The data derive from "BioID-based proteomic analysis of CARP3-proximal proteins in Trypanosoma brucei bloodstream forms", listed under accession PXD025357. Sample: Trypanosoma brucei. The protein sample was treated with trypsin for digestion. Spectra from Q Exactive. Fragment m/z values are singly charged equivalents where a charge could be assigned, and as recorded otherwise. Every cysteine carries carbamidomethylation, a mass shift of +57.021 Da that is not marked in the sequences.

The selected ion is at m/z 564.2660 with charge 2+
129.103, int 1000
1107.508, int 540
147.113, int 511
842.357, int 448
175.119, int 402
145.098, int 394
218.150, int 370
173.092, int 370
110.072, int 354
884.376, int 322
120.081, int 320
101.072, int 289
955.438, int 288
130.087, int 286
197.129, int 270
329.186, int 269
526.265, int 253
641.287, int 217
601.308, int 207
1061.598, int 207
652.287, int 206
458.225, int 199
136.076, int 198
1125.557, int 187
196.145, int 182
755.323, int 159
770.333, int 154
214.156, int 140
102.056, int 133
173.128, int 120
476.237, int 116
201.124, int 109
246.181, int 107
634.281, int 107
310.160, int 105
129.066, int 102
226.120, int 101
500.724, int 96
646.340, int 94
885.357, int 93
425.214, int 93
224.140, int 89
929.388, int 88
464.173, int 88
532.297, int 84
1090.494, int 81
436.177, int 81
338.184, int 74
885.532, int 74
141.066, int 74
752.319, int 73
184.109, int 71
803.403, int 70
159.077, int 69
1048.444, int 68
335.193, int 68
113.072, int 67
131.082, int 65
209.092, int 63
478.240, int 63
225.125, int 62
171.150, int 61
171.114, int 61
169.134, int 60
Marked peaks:
* 129.103 = y1-H2O
* 147.113 = y1
* 842.357 = y8
* 145.098 = a2
* 173.092 = b2
* 955.438 = y9
* 130.087 = y1-NH3
* 755.323 = y7
* 335.193 = y3
Potential peptides: {"TALSSDSMSTK": "99%"}
Elemental formula: C44H78N12O20S | Precursor error: -0.1 ppm | Bonds covered: 5 of 10 | From protein: RNA-binding protein (Tb09.211.3370, Q38DG9) | Position in protein: 336-346 | Protein's organism: Trypanosoma brucei | Precursor neutral mass: 1126.517 Da | Stretches of unproven order: T1-A2, S5-M8, S9-T10